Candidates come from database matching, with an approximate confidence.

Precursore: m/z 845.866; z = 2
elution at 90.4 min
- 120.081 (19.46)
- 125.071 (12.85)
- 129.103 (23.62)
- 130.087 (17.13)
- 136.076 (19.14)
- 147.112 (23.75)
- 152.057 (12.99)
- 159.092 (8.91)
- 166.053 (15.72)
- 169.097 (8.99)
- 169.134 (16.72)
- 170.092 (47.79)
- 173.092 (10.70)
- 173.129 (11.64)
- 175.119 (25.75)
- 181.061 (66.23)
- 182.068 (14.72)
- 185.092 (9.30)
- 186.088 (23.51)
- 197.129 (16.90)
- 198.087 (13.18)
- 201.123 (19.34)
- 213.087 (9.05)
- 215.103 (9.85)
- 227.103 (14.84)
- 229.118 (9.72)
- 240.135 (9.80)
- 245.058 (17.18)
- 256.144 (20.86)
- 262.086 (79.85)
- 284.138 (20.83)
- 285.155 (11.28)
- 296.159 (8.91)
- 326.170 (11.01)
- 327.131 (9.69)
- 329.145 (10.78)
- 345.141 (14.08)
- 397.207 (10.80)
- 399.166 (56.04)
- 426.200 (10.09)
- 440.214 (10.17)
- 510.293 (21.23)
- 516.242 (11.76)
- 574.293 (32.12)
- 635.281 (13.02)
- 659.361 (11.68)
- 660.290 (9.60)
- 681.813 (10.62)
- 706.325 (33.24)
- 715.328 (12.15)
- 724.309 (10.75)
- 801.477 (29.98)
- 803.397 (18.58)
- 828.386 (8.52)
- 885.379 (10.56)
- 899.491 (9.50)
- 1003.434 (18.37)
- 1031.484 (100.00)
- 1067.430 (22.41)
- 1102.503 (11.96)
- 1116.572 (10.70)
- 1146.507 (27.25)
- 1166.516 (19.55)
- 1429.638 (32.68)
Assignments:
* 147.112 = y1
* 635.281 = y5
* 706.325 = y6
* 1031.484 = y9
* 516.242 = y9^2
* 1146.507 = y10
* 1429.638 = y12
* 715.328 = y12^2
* 262.086 = b2
* 129.103 = y1-18
* 130.087 = y1-17
* 198.087 = b2-64
* 245.058 = b2-17
* 285.155 = internal VAN
* 326.170 = internal PEV
* 397.207 = internal PEVA
* 399.166 = internal PWD
* 159.092 = Imm-W
Match: NM[Oxidation]PWDPEVANQMDK (prob. 0.90)
Backbone bonds with an ion: 6 of 13
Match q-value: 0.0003
From protein: Large ribosomal subunit protein mL50 (mrpl-50, Q22623)
Position in protein: 254-267
Taxon: Caenorhabditis elegans
Measured neutral mass: 1689.717 Da
Residues whose order the peaks leave open: N1-M2, P3-W4, P6-V8, N10-D13

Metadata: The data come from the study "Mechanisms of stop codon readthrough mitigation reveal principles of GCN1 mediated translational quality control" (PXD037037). Organisms in this study: Caenorhabditis elegans and Homo sapiens. Digestion: trypsin. Instrument: Q Exactive HF (fragmentation by HCD).